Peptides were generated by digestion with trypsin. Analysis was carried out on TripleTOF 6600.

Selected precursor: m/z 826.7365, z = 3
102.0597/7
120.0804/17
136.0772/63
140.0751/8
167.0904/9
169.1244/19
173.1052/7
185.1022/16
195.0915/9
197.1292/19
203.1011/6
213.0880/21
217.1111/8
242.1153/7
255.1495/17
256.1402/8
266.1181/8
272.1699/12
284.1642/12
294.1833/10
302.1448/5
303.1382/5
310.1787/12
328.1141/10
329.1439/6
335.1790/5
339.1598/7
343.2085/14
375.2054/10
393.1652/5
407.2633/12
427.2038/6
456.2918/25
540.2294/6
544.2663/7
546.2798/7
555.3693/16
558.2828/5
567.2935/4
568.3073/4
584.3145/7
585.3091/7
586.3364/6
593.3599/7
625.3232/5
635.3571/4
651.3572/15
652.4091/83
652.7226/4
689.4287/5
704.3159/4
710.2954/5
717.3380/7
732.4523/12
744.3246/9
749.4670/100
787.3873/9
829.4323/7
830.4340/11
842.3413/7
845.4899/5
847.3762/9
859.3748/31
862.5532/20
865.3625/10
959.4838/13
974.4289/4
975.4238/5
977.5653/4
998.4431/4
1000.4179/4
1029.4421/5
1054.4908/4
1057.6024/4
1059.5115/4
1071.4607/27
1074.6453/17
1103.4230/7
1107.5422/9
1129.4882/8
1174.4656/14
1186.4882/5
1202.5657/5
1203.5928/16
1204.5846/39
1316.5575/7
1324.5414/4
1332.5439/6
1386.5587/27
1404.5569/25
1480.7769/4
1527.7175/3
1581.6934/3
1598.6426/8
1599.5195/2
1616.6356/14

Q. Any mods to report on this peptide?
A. No, none.

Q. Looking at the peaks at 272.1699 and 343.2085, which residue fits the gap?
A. For a gap of 71.0386, the match is alanine (A), with residue mass 71.0371.

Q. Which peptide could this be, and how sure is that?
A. ETAEDYRYFNDPDLPPVIAPR
Confidence in the match: near certain

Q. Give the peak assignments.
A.
F immonium	120.0804
Y immonium	136.0772
internal PV	197.1292
a2	203.1011
b2-H2O	213.0880
y2-NH3	255.1495
y2	272.1699
internal DPD	328.1141
y3	343.2085
internal LPPV	407.2633
y4	456.2918
y5	555.3693
y11-H2O 2+	586.3364
y6	652.4091
y7-NH3	732.4523
y7	749.4670
y8	862.5532
b7	865.3625
y9	977.5653
y10-NH3	1057.6024
b18-H2O 2+	1059.5115
y10	1074.6453
b11-H2O	1386.5587
b11	1404.5569
b13-H2O	1598.6426
b13	1616.6356

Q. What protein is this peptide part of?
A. Aspartyl/glutamyl-tRNA(Asn/Gln) amidotransferase subunit B (gatB, Q8NR05), residues 283 to 303.

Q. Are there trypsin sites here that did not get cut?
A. Yes, 1: after R7.

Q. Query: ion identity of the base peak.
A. The peak at m/z 749.4670 belongs to y7, i.e. the last 7 residues (PPVIAPR), charge 1+.